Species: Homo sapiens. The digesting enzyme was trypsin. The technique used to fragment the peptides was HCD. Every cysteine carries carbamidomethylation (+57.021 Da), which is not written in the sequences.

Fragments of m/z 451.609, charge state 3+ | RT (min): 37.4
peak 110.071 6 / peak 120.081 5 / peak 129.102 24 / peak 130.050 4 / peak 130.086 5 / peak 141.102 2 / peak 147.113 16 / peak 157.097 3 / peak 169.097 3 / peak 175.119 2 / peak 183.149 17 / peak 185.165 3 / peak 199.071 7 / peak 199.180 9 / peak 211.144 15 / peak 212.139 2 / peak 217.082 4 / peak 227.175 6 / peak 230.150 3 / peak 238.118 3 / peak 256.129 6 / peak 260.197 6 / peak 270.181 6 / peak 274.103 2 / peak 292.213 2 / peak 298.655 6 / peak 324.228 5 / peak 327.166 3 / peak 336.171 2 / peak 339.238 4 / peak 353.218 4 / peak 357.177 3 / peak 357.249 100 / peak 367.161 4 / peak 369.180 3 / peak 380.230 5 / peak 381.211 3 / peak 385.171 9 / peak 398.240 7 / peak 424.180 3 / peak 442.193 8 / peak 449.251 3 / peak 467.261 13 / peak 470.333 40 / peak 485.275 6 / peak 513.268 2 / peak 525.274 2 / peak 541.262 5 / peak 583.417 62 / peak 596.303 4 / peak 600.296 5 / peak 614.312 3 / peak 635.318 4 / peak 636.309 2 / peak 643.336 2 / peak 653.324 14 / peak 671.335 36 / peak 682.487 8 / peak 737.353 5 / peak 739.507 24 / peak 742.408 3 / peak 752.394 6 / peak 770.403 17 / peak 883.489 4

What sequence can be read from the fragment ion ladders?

The precursor at m/z 451.609, charge 3+, has a neutral mass of 1351.805 Da.

From the C-terminus, the y series, with water plus one proton (19.018) as its origin:
y1 147.113: +128.095 = K
y2 260.197: +113.084 = L/I
y3 357.249: +97.052 = P
y4 470.333: +113.084 = L/I
y5 583.417: +113.084 = L/I
y6 682.487: +99.070 = V
y7 739.507: +57.020 = G
MH+ - last y ion: 613.31 = unidentified residues

The b ions, taken from the N-terminus, build up from a proton (1.007):
b2 230.150: +229.143 = a gap, perhaps K + T
b4 398.240: +168.090 = a gap, perhaps A + P
b5 485.275: +87.035 = S
b6 614.312: +129.037 = maybe E
b7 671.335: +57.023 = G
b8 770.403: +99.068 = V
b9 883.489: +113.086 = L/I

Partial sequence: [229.143][168.090]S[129.037]GVLLPLK. I and L are not distinguished.

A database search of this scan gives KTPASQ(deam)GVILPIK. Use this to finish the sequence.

- KT: calculated 229.143, observed 229.143
- PA: calculated 168.090, observed 168.090
- Q(deam): calculated 129.043, observed 129.037
Total: 1351.808 Da calculated, 1351.805 Da from the precursor.

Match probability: 99%
Matched peaks:
129.102,y1-H2O+
130.086,y1-NH3+
141.102,internal PA-CO
147.113,y1+
157.097,internal GV
169.097,internal PA
183.149,internal LP-CO
199.071,internal SQ(deam)-H2O
199.180,internal IL-CO
211.144,internal LP
212.139,b2-H2O+
217.082,internal SQ(deam)
227.175,internal IL
230.150,b2+
238.118,internal PAS-H2O
256.129,internal PAS
260.197,y2+
270.181,internal GVI
274.103,internal SQ(deam)G
292.213,y5++
298.655,b6-H2O++
324.228,internal ILP
327.166,b7-H2O++
336.171,b7++
339.238,y3-H2O+
357.177,internal TPAS
357.249,y3+
380.230,b4-H2O+
381.211,b4-NH3+
385.171,internal PASQ(deam)
398.240,b4+
442.193,internal PASQ(deam)G
467.261,b5-H2O+
470.333,y4+
485.275,b5+
541.262,internal PASQ(deam)GV
583.417,y5+
596.303,b6-H2O+
614.312,b6+
643.336,a7+
653.324,b7-H2O+
671.335,b7+
682.487,y6+
739.507,y7+
742.408,a8+
752.394,b8-H2O+
770.403,b8+
883.489,b9+